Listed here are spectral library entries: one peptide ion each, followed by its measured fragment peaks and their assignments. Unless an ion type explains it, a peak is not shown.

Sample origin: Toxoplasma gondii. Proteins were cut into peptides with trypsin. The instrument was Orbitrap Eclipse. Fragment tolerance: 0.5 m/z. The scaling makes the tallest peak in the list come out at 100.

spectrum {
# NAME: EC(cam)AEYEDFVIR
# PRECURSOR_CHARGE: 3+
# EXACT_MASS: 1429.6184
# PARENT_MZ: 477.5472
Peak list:
[102.0]=37 = a(1) / [120.1]=100 = Imm-F / [136.0]=70 = Imm-Y / [175.1]=47 = y(1) / [271.2]=15 = y(2)-17 /
[272.1]=28 = b(2)-18 / [288.2]=53 = y(2) / [343.2]=37 = b(3)-18 / [361.2]=23 = b(3) / [387.3]=86 = y(3) /
[388.3]=25 = y(3) 13C / [490.1]=22 = b(4) / [534.4]=76 = y(4) / [649.4]=64 = y(5) / [650.4]=22 = y(5) 13C
}
Reliability: 99%

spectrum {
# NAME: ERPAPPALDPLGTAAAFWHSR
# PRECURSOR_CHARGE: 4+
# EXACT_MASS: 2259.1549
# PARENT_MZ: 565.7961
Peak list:
[120.1]=23 = Imm-F / [276.2]=78 = b(5)^2 / [399.3]=20 = y(3) / [438.8]=91 = y(12)^3 / [454.3]=79 = b(4) /
[455.3]=24 = b(4) 13C / [543.5]=21 = y(10)-18^2 / [552.5]=75 = y(10)^2 / [585.4]=42 = y(4) / [609.1]=36 = y(11)^2 /
[648.5]=37 = b(6) / [657.5]=96 = y(12)^2 / [691.5]=28 = a(7) / [715.2]=19 = y(13)^2 / [719.5]=100 = b(7) /
[720.4]=35 = b(7) 13C / [732.5]=45 = y(5) / [733.4]=19 = y(5) 13C / [803.5]=40 = y(6) / [804.5]=26 = y(6) 13C /
[832.6]=25 = b(8) / [874.5]=44 = y(7) / [875.6]=27 = y(7) 13C / [945.6]=24 = y(8) / [947.6]=78 = b(9) /
[948.7]=33 = b(9) 13C / [1103.6]=50 = y(10) / [1104.7]=24 = y(10) 13C
}
Reliability: 99%

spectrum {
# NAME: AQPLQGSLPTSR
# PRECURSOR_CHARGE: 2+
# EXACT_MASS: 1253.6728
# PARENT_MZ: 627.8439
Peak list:
[86.2]=9 = Imm-L/I / [183.1]=33 = b(2)-17 / [200.0]=36 = b(2) / [414.4]=16 = y(8)-18^2 / [423.3]=12 = y(8)^2 /
[460.3]=40 = y(4) / [461.4]=10 = y(4) 13C / [528.5]=100 = y(10)^2 / [573.5]=11 = y(5) / [578.4]=10 = b(6)-17 /
[717.5]=60 = y(7) / [718.4]=21 = y(7) 13C / [828.5]=9 = y(8)-17 / [845.5]=64 = y(8) / [846.6]=19 = y(8) 13C /
[958.6]=20 = y(9) / [1055.7]=60 = y(10) / [1056.8]=34 = y(10) 13C
}
Reliability: 99%